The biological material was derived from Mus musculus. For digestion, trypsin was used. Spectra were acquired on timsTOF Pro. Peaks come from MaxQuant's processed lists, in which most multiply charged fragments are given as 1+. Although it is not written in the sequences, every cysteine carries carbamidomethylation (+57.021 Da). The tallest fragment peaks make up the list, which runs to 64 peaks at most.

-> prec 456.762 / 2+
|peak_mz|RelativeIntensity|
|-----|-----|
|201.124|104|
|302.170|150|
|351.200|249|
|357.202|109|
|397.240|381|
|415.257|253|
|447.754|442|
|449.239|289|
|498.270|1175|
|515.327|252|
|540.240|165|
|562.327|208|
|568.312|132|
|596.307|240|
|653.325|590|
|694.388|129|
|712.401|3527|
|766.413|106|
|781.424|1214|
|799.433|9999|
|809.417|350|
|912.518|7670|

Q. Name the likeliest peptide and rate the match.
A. ISK(hib)FFGK
ID confidence: 90%

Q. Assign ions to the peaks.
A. 201.124 -> b2, 302.170 -> internal SK(hib), 351.200 -> y3, 397.240 -> b3-H2O, 415.257 -> b3, 447.754 -> precursor-H2O++, 449.239 -> internal SK(hib)F, 498.270 -> y4, 562.327 -> b4, 596.307 -> internal SK(hib)FF, 712.401 -> y5, 766.413 -> b6, 781.424 -> y6-H2O, 799.433 -> y6, 912.518 -> precursor